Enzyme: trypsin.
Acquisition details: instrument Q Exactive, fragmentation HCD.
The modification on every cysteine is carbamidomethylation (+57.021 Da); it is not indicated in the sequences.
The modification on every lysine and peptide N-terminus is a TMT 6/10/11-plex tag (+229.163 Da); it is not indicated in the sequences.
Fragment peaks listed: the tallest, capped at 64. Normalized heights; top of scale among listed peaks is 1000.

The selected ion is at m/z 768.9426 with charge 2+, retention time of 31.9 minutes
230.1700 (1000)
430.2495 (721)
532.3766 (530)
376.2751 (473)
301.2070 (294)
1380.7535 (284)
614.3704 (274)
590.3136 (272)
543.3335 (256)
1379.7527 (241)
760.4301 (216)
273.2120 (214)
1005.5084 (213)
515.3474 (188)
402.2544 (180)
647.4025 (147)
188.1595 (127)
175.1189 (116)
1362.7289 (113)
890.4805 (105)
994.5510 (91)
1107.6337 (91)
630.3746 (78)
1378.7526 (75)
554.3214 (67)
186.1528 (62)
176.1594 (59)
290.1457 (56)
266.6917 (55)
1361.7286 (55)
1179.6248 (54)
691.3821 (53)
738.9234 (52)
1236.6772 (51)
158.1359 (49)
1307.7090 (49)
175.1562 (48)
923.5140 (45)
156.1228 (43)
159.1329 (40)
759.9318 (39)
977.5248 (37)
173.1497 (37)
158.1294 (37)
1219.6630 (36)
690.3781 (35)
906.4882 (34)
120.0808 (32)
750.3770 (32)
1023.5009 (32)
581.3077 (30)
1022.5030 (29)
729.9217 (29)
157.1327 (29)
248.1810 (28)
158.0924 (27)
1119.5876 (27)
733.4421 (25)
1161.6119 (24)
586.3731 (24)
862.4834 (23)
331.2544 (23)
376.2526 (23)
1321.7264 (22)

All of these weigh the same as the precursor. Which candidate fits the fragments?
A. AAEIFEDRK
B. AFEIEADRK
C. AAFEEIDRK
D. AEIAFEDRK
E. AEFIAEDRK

AEIAFEDRK, candidate D.

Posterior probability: 0.99
Peak identities: 120.0808 (imm(F)) | 230.1700 (cleaved tag) | 273.2120 (a1) | 301.2070 (b1) | 376.2751 (y1) | 402.2544 (a2) | 430.2495 (b2) | 532.3766 (y2) | 543.3335 (b3) | 554.3214 (y7^2) | 581.3077 (b8^2) | 586.3731 (a4) | 614.3704 (b4) | 630.3746 (y3-NH3) | 647.4025 (y3) | 759.9318 (precursor-H2O^2) | 760.4301 (precursor-NH3^2) | 862.4834 (a6) | 890.4805 (b6) | 906.4882 (y5-NH3) | 923.5140 (y5) | 977.5248 (y6-NH3) | 994.5510 (y6) | 1005.5084 (b7) | 1107.6337 (y7) | 1161.6119 (b8) | 1236.6772 (y8)